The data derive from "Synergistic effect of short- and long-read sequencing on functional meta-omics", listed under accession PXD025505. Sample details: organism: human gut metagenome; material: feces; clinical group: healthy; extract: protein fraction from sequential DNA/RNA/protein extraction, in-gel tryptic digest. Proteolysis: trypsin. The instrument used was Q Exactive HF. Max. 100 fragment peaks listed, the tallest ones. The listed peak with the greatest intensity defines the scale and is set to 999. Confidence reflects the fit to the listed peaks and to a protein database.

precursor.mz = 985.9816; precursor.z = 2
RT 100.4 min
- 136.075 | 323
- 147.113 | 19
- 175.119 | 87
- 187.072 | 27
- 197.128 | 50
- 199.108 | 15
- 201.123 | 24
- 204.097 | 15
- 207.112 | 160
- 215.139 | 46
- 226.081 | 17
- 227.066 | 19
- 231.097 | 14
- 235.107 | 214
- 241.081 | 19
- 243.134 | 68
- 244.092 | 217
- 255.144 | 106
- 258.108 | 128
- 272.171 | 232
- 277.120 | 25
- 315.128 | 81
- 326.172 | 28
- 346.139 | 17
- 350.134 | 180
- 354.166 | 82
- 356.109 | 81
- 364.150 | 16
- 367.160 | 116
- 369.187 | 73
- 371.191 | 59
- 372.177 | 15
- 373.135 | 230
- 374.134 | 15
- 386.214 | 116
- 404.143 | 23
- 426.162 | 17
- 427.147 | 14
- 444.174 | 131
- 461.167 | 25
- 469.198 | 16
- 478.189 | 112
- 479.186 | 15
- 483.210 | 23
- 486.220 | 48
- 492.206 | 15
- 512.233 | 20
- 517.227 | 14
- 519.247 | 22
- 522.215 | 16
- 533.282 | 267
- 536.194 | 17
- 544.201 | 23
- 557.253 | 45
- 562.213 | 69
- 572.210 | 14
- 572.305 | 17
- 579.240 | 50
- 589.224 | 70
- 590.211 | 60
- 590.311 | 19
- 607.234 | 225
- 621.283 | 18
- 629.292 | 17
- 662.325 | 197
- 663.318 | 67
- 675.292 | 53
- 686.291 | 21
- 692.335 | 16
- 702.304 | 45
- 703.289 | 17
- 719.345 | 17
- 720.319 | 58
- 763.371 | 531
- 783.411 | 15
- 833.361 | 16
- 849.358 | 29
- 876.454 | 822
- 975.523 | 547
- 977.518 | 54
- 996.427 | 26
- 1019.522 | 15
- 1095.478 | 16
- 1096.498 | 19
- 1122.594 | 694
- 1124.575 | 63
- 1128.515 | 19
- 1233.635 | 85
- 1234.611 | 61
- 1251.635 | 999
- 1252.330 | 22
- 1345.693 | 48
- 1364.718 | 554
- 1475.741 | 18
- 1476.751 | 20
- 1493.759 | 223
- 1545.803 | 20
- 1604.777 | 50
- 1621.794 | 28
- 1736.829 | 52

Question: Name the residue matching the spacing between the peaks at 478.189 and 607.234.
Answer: The separation is 129.045, consistent with glutamate (E) at residue mass 129.043.

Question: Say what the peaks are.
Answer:
175.119  y(1)
272.171  y(2)
386.214  y(3)
533.282  y(4)
662.325  y(5)
763.371  y(6)
876.454  y(7)
975.523  y(8)
1122.594  y(9)
1251.635  y(10)
1364.718  y(11)
1493.759  y(12)
235.107  b(2)
350.134  b(3)
478.189  b(4)
607.234  b(5)
720.319  b(6)
849.358  b(7)
996.427  b(8)
255.144  y(2)-NH3
369.187  y(3)-NH3
1233.635  y(10)-H2O
1234.611  y(10)-NH3
1475.741  y(12)-H2O
461.167  b(4)-NH3
589.224  b(5)-H2O
590.211  b(5)-NH3
702.304  b(6)-H2O
703.289  b(6)-NH3
207.112  a(2)
579.240  a(5)
187.072  AD internal
197.128  IT-H2O internal
215.139  IT internal
231.097  TE internal
243.134  EI internal
244.092  DQ internal
258.108  QE internal
277.120  EF internal
315.128  ADQ internal
354.166  EIE-H2O internal
371.191  QEI internal
372.177  EIE internal
373.135  DQE internal
444.174  ADQE internal
486.220  DQEI internal
492.206  TEFN internal
519.247  EIEF internal
136.075  immonium Y
1476.751  y(12)-H2O iso1

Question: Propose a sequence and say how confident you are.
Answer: YADQEIEFVITEFNPR, secure, 99%

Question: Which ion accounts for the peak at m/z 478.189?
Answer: m/z 478.189 is b(4): the first 4 residues (YADQ), charge 1+.